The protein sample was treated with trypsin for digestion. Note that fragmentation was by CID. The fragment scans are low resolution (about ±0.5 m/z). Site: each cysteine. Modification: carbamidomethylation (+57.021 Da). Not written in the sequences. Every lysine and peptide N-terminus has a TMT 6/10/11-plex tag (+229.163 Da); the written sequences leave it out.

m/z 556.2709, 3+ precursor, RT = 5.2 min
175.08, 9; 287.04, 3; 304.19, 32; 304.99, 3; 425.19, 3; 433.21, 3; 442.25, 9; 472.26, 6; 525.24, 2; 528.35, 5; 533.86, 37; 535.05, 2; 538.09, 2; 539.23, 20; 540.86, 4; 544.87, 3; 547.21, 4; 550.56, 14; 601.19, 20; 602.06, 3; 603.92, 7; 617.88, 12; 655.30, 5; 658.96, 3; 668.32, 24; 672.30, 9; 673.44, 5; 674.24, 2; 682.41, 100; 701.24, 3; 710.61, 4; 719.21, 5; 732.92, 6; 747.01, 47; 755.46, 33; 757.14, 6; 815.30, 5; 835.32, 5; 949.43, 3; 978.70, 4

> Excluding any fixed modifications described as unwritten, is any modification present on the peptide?
No reportable modification.

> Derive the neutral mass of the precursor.
1665.791 Da, obtained as 3 × (m/z − 1.00728).

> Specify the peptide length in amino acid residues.
The peptide is 11 residues long.

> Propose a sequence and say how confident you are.
1. QNEAYNREEER: 0.99

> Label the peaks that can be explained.
175.08: y1; 304.19: y2; 433.21: y3; 472.26: b2; 533.86: y8²⁺; 550.56: precursor-H2O³⁺; 601.19: b3; 602.06: b3 13C; 617.88: b8²⁺; 672.30: b4; 673.44: b4 13C; 682.41: b9²⁺; 701.24: y5-NH3; 747.01: b10²⁺; 815.30: y6-NH3; 835.32: b5; 949.43: b6

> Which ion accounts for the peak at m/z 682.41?
The peak at m/z 682.41 belongs to b9²⁺, i.e. the first 9 residues (QNEAYNREE), charge 2+.